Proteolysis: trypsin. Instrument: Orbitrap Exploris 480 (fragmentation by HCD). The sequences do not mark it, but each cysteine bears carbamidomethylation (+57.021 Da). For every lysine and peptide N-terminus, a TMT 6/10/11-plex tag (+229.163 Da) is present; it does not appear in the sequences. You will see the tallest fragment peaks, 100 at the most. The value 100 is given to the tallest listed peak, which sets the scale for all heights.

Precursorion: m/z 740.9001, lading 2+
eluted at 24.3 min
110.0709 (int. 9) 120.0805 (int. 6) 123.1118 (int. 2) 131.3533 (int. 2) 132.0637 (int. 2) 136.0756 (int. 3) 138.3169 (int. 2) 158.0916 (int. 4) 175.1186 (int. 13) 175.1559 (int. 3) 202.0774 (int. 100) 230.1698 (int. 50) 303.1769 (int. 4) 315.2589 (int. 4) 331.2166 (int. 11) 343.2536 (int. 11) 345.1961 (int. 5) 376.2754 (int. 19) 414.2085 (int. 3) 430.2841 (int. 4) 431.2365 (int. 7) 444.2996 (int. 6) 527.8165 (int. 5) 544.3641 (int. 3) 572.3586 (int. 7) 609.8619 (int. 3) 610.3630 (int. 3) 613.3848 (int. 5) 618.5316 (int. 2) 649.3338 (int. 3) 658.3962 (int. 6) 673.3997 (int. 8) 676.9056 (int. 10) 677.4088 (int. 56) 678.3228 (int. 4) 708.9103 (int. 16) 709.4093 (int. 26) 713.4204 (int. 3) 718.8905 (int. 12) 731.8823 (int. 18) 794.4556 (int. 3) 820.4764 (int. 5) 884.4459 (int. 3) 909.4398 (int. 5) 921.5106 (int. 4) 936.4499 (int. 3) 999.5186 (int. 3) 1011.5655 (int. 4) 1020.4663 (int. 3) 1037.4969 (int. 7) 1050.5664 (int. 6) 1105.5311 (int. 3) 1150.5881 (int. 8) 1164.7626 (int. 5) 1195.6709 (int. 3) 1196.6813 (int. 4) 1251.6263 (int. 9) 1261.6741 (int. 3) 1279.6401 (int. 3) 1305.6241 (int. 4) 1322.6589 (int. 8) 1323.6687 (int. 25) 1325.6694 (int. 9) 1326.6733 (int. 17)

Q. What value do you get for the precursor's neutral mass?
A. 1479.786 Da. Working: subtract the proton mass 1.00728 from the m/z, then multiply by 2.

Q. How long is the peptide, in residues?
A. 10 residues.

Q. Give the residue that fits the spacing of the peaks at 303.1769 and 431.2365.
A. The observed gap, 128.0596, agrees with the residue mass of glutamine (Q), 128.0586.

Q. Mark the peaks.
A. 120.0805 F immonium; 158.0916 y1-NH3+; 175.1186 y1+; 230.1698 intact tag; 303.1769 y2+; 331.2166 b1+; 414.2085 y3-NH3+; 431.2365 y3+; 444.2996 b2+; 544.3641 a3+; 572.3586 b3+; 673.3997 b4+; 820.4764 b5+; 909.4398 y7+; 921.5106 b6+; 1020.4663 y8-NH3+; 1037.4969 y8+; 1050.5664 b7+; 1150.5881 y9+

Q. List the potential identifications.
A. TLQTFTEQQR
Assignment confidence: 99%

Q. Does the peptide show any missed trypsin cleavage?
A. No missed sites.